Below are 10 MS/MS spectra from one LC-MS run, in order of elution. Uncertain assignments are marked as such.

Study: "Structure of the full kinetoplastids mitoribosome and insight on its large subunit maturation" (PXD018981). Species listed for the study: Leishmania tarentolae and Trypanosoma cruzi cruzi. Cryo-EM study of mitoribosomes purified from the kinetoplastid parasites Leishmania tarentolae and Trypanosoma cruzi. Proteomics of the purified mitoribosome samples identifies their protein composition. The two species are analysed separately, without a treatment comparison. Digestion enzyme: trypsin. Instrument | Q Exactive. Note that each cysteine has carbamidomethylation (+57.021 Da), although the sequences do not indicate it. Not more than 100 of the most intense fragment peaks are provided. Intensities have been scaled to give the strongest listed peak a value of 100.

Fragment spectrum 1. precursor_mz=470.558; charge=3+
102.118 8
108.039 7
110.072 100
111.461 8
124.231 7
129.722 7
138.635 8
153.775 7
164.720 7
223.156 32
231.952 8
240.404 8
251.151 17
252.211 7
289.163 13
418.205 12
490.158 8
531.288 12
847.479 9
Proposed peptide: HLSEM(+15.99)QHLENR
Certainty: 90%
PTMs: oxidation on M5; Formula: C57H92N20O20S; Organism: Leishmania tarentolae; Measured neutral mass: 1408.652 Da
Matched peaks: 289.163 = y2, 418.205 = y3, 531.288 = y4, 251.151 = b2, 223.156 = a2, 110.072 = immonium H

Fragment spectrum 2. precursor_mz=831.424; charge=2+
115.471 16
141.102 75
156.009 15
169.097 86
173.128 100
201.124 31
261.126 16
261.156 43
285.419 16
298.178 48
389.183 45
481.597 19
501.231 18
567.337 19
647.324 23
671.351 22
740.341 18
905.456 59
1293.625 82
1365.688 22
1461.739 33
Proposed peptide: SLPAPYQPHHSSVNK
Certainty: 90%
PTMs: none; Formula: C74H112N22O22; Organism: Leishmania tarentolae; Measured neutral mass: 1660.833 Da
Matched peaks: 261.156 = y2, 671.351 = y6, 905.456 = y8, 1293.625 = y11, 647.324 = y11++, 1461.739 = y13, 201.124 = b2, 298.178 = b3, 173.128 = a2, 141.102 = internal PA-CO, 169.097 = internal PA, 261.126 = internal PY, 389.183 = internal PYQ

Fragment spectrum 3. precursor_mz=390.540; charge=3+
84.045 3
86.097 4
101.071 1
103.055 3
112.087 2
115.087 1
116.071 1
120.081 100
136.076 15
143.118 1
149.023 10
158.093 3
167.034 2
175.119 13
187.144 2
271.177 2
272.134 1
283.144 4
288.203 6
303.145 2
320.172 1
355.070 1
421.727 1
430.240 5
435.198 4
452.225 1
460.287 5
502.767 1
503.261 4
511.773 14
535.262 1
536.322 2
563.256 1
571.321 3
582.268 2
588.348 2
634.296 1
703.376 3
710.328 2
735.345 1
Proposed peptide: FYRDQATLR
Certainty: 99%
PTMs: none; Formula: C52H80N16O15; Organism: Leishmania tarentolae; Measured neutral mass: 1168.598 Da
Matched peaks: 175.119 = y1, 288.203 = y2, 460.287 = y4, 588.348 = y5, 703.376 = y6, 430.240 = y7++, 511.773 = y8++, 582.268 = b4, 710.328 = b5, 158.093 = y1-NH3, 271.177 = y2-NH3, 571.321 = y5-NH3, 421.727 = y7-NH3++, 502.767 = y8-H2O++, 503.261 = y8-NH3++, 283.144 = a2, 272.134 = internal RD, 320.172 = internal YR, 435.198 = internal YRD, 563.256 = internal YRDQ, 84.045 = immonium Q-NH3, 86.097 = immonium L/I, 101.071 = immonium Q, 112.087 = immonium R-NH3, 120.081 = immonium F, 136.076 = immonium Y

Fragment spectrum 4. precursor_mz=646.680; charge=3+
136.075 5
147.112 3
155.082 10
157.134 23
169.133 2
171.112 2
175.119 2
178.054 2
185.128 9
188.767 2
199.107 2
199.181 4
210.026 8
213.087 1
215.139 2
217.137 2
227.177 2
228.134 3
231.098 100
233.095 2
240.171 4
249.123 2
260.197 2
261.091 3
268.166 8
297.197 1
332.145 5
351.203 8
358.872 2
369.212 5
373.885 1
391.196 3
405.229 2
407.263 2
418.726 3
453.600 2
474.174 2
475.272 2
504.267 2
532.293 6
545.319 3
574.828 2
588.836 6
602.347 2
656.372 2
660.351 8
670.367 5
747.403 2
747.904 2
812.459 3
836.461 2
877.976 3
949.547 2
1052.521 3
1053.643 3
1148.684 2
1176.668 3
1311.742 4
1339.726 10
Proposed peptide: AGRFIGPHINLYPGLTPD
Certainty: 99%
PTMs: none; Formula: C90H136N24O24; Organism: Leishmania tarentolae; Measured neutral mass: 1937.018 Da
Matched peaks: 231.098 = y2, 332.145 = y3, 545.319 = b5, 602.347 = b6, 836.461 = b8, 418.726 = b8++, 475.272 = b9++, 532.293 = b10++, 1176.668 = b11, 588.836 = b11++, 1339.726 = b12, 670.367 = b12++, 747.403 = b14++, 213.087 = y2-H2O, 155.082 = internal GP, 171.112 = internal IG, 199.107 = internal TP, 215.139 = internal LT, 228.134 = internal IN, 268.166 = internal IGP, 369.212 = internal PGLT, 391.196 = internal NLY, 136.075 = immonium Y, 747.904 = b14++ iso1

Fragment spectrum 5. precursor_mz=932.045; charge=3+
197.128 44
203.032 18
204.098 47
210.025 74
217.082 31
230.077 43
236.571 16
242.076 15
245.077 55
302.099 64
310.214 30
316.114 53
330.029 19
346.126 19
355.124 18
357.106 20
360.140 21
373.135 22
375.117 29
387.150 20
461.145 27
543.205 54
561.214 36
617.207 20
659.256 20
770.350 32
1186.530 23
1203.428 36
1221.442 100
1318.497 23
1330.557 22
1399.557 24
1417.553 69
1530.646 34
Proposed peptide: GSDDSVGDETEEPVLSEEDVDEAADNA
Certainty: 90%
PTMs: none; Formula: C110H168N28O57; Organism: Leishmania tarentolae; Measured neutral mass: 2793.113 Da
Matched peaks: 204.098 = y2, 375.117 = b4, 561.214 = b6, 1221.442 = b12, 1318.497 = b13, 1417.553 = b14, 1530.646 = b15, 302.099 = y3-NH3, 373.135 = y4-NH3, 242.076 = b3-H2O, 357.106 = b4-H2O, 543.205 = b6-H2O, 1203.428 = b12-H2O, 1399.557 = b14-H2O, 197.128 = internal PV, 217.082 = internal SE, 230.077 = internal DN, 245.077 = internal DE, 310.214 = internal PVL, 316.114 = internal DEA, 346.126 = internal DET, 360.140 = internal ETE, 387.150 = internal DEAA

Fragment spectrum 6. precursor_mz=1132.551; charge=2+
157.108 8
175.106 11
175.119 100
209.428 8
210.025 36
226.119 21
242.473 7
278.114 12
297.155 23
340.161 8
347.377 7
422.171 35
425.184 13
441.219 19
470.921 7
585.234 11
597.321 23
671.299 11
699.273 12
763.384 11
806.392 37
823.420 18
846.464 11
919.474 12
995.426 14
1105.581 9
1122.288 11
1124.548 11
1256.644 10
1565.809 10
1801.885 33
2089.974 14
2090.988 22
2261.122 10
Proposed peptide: (-17.03)-QYFYNPQAFSVIPERHER
Certainty: 90%
PTMs: cyclisation to pyroglutamate on the N-terminus; Formula: C105H146N28O29; Organism: Leishmania tarentolae; Measured neutral mass: 2263.087 Da
Matched peaks: 175.119 = y1, 441.219 = y3, 597.321 = y4, 823.420 = y6, 1565.809 = y13, 422.171 = b3, 585.234 = b4, 699.273 = b5, 995.426 = b8, 2089.974 = b17, 157.108 = y1-H2O, 806.392 = y6-NH3, 919.474 = y7-NH3, 1105.581 = y9-NH3, 226.119 = internal PQ, 278.114 = internal YN, 297.155 = internal PQA, 340.161 = internal NPQ, 425.184 = internal FYN, 2090.988 = b17 iso1

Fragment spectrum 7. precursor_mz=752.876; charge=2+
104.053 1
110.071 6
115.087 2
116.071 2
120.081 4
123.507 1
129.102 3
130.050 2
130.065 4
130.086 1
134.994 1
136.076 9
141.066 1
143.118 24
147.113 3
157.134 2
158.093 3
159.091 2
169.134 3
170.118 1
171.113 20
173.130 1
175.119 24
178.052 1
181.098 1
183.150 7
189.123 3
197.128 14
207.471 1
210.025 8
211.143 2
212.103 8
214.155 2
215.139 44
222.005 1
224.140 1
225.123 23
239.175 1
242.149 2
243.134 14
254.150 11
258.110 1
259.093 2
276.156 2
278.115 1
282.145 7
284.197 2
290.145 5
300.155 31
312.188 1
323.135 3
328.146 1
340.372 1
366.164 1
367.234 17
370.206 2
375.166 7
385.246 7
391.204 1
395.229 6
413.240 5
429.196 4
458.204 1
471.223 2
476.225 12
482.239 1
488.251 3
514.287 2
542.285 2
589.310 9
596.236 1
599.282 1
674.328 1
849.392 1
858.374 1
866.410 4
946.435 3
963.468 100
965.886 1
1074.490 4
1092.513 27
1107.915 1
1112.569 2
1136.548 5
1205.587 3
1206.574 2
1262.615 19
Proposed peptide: ELGLEPNYLWDR
Certainty: 99%
PTMs: none; Formula: C69H101N17O21; Organism: Leishmania tarentolae; Measured neutral mass: 1503.737 Da
Matched peaks: 175.119 = y1, 290.145 = y2, 476.225 = y3, 589.310 = y4, 866.410 = y6, 963.468 = y7, 482.239 = y7++, 1092.513 = y8, 1205.587 = y9, 1262.615 = y10, 243.134 = b2, 300.155 = b3, 413.240 = b4, 542.285 = b5, 158.093 = y1-NH3, 849.392 = y6-NH3, 946.435 = y7-NH3, 1074.490 = y8-H2O, 225.123 = b2-H2O, 282.145 = b3-H2O, 395.229 = b4-H2O, 215.139 = a2, 385.246 = a4, 514.287 = a5, 143.118 = internal LG-CO, 171.113 = internal LG, 212.103 = internal PN, 278.115 = internal NY, 284.197 = internal LGL, 375.166 = internal PNY, 488.251 = internal PNYL, 674.328 = internal PNYLW, 136.076 = immonium Y, 159.091 = immonium W

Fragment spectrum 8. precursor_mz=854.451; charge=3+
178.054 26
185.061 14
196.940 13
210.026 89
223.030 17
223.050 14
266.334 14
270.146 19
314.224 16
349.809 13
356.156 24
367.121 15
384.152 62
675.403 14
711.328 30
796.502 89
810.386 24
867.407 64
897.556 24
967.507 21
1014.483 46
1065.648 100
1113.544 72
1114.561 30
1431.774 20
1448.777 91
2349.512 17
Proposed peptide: HVASAMNVGFVPDGNPATPLVALAGR
Certainty: 90%
PTMs: none; Formula: C113H181N33O33S; Organism: Leishmania tarentolae; Measured neutral mass: 2560.331 Da
Matched peaks: 796.502 = y8, 897.556 = y9, 1065.648 = y11, 1448.777 = y15, 711.328 = b7, 810.386 = b8, 867.407 = b9, 1014.483 = b10, 1113.544 = b11, 1431.774 = y15-NH3, 270.146 = internal PAT, 384.152 = internal PDGN

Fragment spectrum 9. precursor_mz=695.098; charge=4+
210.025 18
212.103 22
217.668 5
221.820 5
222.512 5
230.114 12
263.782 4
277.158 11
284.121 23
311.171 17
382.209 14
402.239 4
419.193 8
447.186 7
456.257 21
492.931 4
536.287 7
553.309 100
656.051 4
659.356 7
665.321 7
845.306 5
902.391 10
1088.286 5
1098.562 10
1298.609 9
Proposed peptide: WWHTQYPWLPNVAPADYVPPSPR
Certainty: 60%
Measured neutral mass: 2776.363 Da
Matched peaks: 456.257 = y4, 553.309 = y5, 277.158 = y5++, 1098.562 = y10, 902.391 = b6, 1298.609 = b9, 536.287 = y5-NH3, 212.103 = internal PN, 230.114 = internal TQ, 311.171 = internal PNV, 382.209 = internal PNVA, 447.186 = internal PADY

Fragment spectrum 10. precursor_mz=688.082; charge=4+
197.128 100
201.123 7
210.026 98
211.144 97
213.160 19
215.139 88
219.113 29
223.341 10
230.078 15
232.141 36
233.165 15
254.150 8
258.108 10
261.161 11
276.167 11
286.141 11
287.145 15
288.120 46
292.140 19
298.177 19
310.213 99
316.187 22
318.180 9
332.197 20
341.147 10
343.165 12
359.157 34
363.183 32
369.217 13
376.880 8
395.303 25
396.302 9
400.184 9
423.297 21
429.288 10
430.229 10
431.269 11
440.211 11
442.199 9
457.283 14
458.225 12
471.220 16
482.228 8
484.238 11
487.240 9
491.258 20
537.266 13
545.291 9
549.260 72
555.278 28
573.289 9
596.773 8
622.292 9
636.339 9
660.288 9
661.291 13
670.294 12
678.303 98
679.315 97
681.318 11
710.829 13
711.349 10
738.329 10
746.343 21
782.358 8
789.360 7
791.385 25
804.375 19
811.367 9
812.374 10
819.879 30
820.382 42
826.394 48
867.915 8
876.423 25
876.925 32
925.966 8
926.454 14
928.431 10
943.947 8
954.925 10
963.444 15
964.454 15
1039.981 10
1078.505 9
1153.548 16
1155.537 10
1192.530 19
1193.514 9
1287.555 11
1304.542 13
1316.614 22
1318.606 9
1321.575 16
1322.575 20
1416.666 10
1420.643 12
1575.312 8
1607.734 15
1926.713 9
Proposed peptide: TITADAVGLDNAPGHYTNFLEWMGR
Certainty: 90%
PTMs: none; Formula: C122H181N33O38S; Organism: Leishmania tarentolae; Measured neutral mass: 2748.299 Da
Matched peaks: 232.141 = y2, 363.183 = y3, 549.260 = y4, 678.303 = y5, 791.385 = y6, 1153.548 = y9, 1316.614 = y10, 1607.734 = y13, 804.375 = y13++, 215.139 = b2, 316.187 = b3, 573.289 = b6, 660.288 = y5-H2O, 197.128 = b2-H2O, 298.177 = b3-H2O, 369.217 = b4-H2O, 484.238 = b5-H2O, 555.278 = b6-H2O, 1416.666 = b15-NH3, 545.291 = a6, 258.108 = internal ADA, 286.141 = internal DAV, 288.120 = internal TAD, 292.140 = internal PGH, 359.157 = internal TADA, 400.184 = internal GLDN, 670.294 = internal PGHYTN
Further peaks fit a co-eluting peptide: LPVIFAVENNHFGMGTSAR, charge 3, m/z 687.35; its peaks: 211.144 = b2, 310.213 = b3, 423.297 = b4, 491.258 = y5, 679.315 = y7, 826.394 = y8, 963.444 = y9